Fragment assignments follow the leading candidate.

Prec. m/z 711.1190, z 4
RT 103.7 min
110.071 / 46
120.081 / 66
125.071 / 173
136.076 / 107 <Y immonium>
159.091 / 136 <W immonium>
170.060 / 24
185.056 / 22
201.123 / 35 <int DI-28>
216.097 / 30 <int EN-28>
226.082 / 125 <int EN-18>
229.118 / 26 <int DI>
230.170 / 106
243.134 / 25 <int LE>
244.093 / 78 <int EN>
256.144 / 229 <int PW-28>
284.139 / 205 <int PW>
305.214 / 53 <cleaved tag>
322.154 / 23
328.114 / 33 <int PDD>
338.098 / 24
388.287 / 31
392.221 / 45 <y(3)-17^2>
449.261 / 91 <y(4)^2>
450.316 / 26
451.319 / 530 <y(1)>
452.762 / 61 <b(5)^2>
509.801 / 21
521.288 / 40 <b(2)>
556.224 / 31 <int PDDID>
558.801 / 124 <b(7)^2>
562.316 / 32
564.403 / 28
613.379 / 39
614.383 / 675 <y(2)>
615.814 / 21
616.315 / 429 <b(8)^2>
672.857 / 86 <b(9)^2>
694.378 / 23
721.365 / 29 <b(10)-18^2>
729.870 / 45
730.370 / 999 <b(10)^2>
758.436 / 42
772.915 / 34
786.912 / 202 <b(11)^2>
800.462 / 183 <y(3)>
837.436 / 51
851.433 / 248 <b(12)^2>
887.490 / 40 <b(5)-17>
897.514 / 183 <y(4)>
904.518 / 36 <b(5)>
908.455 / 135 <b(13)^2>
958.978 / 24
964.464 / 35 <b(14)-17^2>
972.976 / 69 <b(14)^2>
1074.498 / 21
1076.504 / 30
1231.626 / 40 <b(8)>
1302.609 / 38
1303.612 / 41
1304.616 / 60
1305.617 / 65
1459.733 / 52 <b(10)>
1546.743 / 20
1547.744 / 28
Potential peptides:
1. (+304.21)-TDRINPDDIDLENEPWYK(+304.21) [very strong]
Elemental formula: C114[13C]14H195N27[15N]4O41 | Calculated monoisotopic mass: 2840.4478 Da | Matched intensity: 82% | Bonds covered: 13 of 17 | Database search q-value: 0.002 | Neutral mass: 2840.447 Da | Peptide ends: one end was not made by the enzyme | Order taken from the database: T1-D2, R3-N5, P6-D7

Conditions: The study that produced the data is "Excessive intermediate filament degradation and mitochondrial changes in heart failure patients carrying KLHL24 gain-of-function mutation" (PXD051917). The analysed material came from Homo sapiens. The sample was digested using trypsin. Recorded with HCD fragmentation (instrument: Orbitrap Exploris 480).